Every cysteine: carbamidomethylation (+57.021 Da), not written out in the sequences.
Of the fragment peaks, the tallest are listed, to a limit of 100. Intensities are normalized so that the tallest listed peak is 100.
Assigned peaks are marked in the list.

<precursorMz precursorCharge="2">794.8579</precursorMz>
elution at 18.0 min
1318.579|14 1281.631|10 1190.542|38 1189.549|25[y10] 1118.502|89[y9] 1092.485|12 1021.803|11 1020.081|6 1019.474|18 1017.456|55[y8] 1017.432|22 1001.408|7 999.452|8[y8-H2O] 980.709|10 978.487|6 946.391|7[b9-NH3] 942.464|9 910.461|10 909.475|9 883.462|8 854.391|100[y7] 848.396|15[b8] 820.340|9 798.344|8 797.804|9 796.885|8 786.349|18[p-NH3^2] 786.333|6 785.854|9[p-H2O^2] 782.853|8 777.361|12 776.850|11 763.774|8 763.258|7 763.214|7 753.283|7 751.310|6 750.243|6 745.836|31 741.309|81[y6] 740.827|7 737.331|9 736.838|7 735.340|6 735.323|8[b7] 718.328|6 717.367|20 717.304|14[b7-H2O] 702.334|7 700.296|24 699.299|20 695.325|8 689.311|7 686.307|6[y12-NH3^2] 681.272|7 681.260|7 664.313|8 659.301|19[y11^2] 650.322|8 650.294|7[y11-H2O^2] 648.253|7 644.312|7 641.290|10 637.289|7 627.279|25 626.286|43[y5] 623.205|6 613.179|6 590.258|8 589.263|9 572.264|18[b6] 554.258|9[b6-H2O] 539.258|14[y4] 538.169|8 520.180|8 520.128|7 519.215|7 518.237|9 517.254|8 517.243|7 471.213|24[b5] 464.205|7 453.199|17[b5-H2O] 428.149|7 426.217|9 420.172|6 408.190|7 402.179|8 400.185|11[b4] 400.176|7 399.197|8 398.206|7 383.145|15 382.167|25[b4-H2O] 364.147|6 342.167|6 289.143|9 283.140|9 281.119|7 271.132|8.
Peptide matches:
1) EAAQATYIDSYNSR (confidence 99%)
Modifications: none
Elemental formula: C67H101N19O26
Theoretical neutral mass: 1587.7165 Da
Precursor mass error: -9.6 ppm
Share of listed intensity explained: 45%

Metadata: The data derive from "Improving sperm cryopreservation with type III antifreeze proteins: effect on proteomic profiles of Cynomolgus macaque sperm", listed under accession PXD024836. Experimental condition: organism: Macaca fascicularis; material: sperm. Protease: trypsin. Tandem mass spectra were obtained on timsTOF Pro.